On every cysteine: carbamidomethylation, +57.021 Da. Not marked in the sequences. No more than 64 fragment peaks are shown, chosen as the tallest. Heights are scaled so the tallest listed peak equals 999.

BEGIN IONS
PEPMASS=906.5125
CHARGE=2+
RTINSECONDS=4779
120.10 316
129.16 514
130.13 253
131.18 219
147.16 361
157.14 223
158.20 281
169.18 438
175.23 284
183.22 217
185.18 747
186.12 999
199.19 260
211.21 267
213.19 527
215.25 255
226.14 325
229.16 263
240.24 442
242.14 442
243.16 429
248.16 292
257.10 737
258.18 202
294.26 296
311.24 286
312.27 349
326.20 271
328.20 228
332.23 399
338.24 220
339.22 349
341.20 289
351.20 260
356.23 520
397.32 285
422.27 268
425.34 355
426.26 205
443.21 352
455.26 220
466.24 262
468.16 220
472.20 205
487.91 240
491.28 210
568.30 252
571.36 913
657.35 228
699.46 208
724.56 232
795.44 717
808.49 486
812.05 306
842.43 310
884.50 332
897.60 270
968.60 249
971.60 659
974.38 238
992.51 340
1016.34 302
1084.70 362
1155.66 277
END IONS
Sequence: NAAADLTAISGQKPLITK
Estimated confidence: confident, 99%
Competing matches: none close
PTMs: none
Molecular formula: C79H138N22O26
Calculated mass: 1811.0153 Da
Backbone bonds with an ion: 12 of 17
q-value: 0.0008
Peaks accounted for: 186.12 -> b2 | 571.36 -> y5 | 257.10 -> b3 | 971.60 -> y9 | 129.16 -> y1-H2O | 1084.70 -> y10 | 147.16 -> y1 | 443.21 -> b5 | 884.50 -> y8 | 248.16 -> y2 | 311.24 -> b4-NH3 | 158.20 -> a2 | 1155.66 -> y11 | 897.60 -> prec-H2O²⁺ | 229.16 -> a3 | 328.20 -> b4 | 657.35 -> b7 | 699.46 -> y6

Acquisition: Taxonomy: Salmonella phage SPN3US. Conditions of this sample: material: cells; medium: M9CA medium with glucose. Digestion enzyme: trypsin. Acquisition was done on Orbitrap Fusion Lumos. Fragment m/z values are accurate only to about 0.5.